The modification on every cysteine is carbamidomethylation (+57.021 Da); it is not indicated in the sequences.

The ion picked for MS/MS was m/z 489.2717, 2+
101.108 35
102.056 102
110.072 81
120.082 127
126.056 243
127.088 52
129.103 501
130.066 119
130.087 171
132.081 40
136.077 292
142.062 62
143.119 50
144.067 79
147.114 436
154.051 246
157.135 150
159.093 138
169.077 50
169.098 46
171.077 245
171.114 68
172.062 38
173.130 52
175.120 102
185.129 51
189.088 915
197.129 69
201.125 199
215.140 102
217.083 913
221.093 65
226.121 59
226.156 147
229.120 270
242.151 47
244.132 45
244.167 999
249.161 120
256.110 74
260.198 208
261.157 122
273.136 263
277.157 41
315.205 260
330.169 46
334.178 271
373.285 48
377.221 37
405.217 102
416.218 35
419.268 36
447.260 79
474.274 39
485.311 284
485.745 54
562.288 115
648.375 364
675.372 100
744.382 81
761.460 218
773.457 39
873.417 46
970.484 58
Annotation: 147.114 is y1; 244.167 is y2; 315.205 is y3; 485.311 is y5; 648.375 is y6; 761.460 is y7; 217.083 is b2; 330.169 is b3; 129.103 is y1-H2O; 130.087 is y1-NH3; 226.156 is y2-H2O; 189.088 is a2; 143.119 is int(GL-CO); 157.135 is int(LA-CO); 169.098 is int(AP); 171.114 is int(GL); 185.129 is int(LA); 221.093 is int(YG); 242.151 is int(GLA); 249.161 is int(IY-CO); 277.157 is int(IY); 334.178 is int(IYG); 405.217 is int(YGLA); 447.260 is int(IYGL); 101.108 is immonium K; 102.056 is immonium E; 136.077 is immonium Y
Match: SEIYGLAPK
P(correct): 99%
Mods: none
Calculated mass: 976.5229 Da
Precursor error: +6.0 ppm
Matched intensity: 64%
Cleavages seen: 6 of 8
Protein match: Delta(7)-sterol 5(6)-desaturase ERG3 (ERG3, Q59VG6)
Residues: 89-97
Organism: Candida albicans
Residues whose order the peaks leave open: S1-E2, G5-L6

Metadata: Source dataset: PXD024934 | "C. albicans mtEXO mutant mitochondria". Sample origin: Candida albicans. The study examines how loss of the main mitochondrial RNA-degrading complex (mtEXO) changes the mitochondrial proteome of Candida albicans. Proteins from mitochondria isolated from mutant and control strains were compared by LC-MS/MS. Sample conditions: material: isolated mitochondria; extract: FASP trypsin digest. enzyme=trypsin. The instrument was LTQ Orbitrap Elite, and the fragmentation method was HCD.